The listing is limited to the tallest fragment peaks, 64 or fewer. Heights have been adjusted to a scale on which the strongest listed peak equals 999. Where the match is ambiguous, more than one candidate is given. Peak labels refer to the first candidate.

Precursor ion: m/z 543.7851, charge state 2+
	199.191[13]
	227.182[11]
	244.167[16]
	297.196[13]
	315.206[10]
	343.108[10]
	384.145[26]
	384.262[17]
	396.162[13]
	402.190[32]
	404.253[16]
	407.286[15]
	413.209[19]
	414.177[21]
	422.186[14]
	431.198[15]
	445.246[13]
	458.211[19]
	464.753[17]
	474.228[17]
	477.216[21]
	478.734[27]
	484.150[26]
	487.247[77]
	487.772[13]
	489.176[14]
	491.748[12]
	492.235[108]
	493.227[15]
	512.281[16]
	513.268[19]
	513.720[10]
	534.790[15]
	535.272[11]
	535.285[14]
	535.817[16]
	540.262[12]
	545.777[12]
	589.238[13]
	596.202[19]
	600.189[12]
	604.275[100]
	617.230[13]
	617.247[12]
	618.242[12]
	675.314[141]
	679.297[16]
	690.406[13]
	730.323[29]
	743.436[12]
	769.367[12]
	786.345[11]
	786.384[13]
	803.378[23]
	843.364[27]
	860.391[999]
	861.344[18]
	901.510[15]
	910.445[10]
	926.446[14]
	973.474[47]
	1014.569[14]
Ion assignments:
y2 +PK	244.167
y3 +A	315.206
y5 +C[Carbamidomethyl]E	604.275
y6 +A	675.314
y7 +Q	803.378
y7++	402.190
y8 +G	860.391
y9 +I	973.474
y9++	487.247
y7-NH3	786.345
y8-NH3	843.364
y8-NH3++	422.186
y9-NH3++	478.734
p-NH3++	535.272
int(QAC[Carbamidomethyl]E)	489.176
What it could be:
* LIGQAC[Carbamidomethyl]EAPK	99%
Modified residues: carbamidomethylation on C6
Elemental formula: C46H79N13O15S
Calculated mass: 1085.5539 Da
Precursor mass error: +1.6 ppm
Explained intensity: 66%
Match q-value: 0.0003
Neutral mass: 1085.556 Da
Order not shown by the fragments: C6-E7, P9-K10

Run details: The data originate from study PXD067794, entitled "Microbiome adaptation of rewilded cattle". The sample material stems from Bos taurus. The sample: material: feces; setting: rewilded free-ranging herd, forest and coastal foraging; extract: microbial cell protein, in-gel tryptic digest. The sample was digested using trypsin. The instrument was timsTOF Pro.